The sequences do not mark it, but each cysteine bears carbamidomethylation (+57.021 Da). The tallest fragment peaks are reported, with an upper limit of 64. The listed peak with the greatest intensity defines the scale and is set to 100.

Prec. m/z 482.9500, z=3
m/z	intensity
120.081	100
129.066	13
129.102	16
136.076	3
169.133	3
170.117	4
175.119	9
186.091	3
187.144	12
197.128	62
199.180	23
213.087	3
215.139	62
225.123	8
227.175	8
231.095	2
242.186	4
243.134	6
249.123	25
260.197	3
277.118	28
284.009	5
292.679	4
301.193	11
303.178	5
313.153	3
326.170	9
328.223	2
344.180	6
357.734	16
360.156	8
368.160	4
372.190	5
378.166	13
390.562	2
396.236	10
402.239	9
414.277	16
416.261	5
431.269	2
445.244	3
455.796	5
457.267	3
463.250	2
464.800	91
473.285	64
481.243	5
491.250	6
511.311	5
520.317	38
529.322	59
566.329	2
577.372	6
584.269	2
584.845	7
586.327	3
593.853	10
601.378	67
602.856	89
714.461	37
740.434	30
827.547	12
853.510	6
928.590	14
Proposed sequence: EIFETLIKGLQR
Certainty: secure, 99%
Modified residues: none | Chemical formula: C66H111N17O19 | Precursor mass error: +2.7 ppm | Explained intensity: 80% | Protein match: Glutamine--fructose-6-phosphate aminotransferase [isomerizing] 2 (GFPT2, O94808) | Observed mass: 1445.828 Da | Order taken from the database: E1-I2
Interpreted peaks:
- 120.081: F immonium
- 175.119: y1
- 199.180: int. LI-CO
- 213.087: int. ET-H2O
- 215.139: a2
- 225.123: b2-H2O
- 227.175: int. LI
- 231.095: int. ET
- 242.186: int. IK
- 243.134: b2
- 249.123: int. FE-CO
- 277.118: int. FE
- 292.679: y5-NH3^2
- 301.193: y5^2
- 303.178: y2
- 326.170: int. ETL-H2O
- 328.223: int. TLI
- 344.180: int. ETL
- 357.734: y6^2
- 360.156: int. FET-H2O
- 372.190: b3-H2O
- 378.166: int. FET
- 402.239: y10^3
- 414.277: y7^2
- 416.261: y3
- 455.796: y8-H2O^2
- 457.267: int. ETLI
- 464.800: y8^2
- 473.285: y4
- 491.250: int. IFET
- 520.317: y9-H2O^2
- 529.322: y9^2
- 593.853: y10-H2O^2
- 601.378: y5
- 602.856: y10^2
- 714.461: y6
- 827.547: y7
- 928.590: y8

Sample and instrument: Sample source (organism): Homo sapiens. The protease here was trypsin. The fragmentation method was HCD.